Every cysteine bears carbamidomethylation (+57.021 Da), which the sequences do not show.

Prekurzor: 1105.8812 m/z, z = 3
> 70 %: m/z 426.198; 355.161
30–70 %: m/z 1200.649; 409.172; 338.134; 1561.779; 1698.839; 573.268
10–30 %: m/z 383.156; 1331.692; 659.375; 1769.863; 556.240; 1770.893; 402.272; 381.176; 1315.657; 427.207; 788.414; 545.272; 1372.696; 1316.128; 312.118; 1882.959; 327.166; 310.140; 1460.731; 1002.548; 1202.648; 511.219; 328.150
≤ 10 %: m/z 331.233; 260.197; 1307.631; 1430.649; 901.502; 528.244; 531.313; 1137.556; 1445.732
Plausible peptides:
1) [Delta:H(2)C(2)]-QAEAFLNNQEYVLAHTEMPTTLEGAEAAIK (favoured)
Ion assignments:
  426.20 b4
  355.16 b3
  1200.65 y12
  409.17 b4-NH3
  338.13 b3-NH3
  1561.78 y15
  1698.84 y16
  573.27 b5
  1331.69 y13
  659.38 y7
  1769.86 y17
  556.24 b5-NH3
  402.27 y4
  1315.66 y24(2+)
  788.41 y8
  545.27 a5
  1882.96 y18
  327.17 a3
  1460.73 y14
  1002.55 y10
  331.23 y3
  260.20 y2
  901.50 y9
  531.31 y5
  1445.73 y26(2+)

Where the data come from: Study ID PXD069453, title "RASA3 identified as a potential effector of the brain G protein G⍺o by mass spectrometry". The sample originates from Mus musculus. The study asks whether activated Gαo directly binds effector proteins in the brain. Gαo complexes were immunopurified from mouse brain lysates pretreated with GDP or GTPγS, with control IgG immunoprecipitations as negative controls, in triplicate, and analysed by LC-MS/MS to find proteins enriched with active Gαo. Sample details: material: whole brain lysate immunoprecipitate; treatment: control IgG IP; extract: gel plug in-gel tryptic digest. The digestion used trypsin. Measured on Q Exactive Plus (HCD).